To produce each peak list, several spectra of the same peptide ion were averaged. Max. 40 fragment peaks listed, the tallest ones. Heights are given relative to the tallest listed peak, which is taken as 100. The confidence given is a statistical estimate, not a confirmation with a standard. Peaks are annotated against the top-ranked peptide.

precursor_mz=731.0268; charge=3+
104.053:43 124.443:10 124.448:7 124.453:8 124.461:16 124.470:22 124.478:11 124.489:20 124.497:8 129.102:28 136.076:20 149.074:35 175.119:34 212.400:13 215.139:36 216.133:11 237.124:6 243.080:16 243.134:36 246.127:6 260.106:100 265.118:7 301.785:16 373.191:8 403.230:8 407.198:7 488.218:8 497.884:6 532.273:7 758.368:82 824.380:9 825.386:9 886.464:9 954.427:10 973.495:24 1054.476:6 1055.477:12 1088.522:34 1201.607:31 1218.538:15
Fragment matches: imm. M = 104.05; y1 = 175.12; y3 = 403.23; y4 = 532.27; y6 = 758.37; y7 = 886.46; y8 = 973.50; y9 = 1088.52; y10 = 1201.61
Candidate peptides:
* EAASSIRM[Oxidation]QIDSKPEELDR [strong, 90%]
Modifications: oxidation on M8 | Formula: C89H151N27O35S | Theoretical neutral mass: 2190.0587 Da | Explained intensity: 34% | Bond coverage: 8 of 18 | Protein match: Chaperone protein ClpB (clpB, P63284) | Position in protein: 396-414 | Species: Escherichia coli

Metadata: Biological source: Escherichia coli. How were the ions fragmented? By HCD.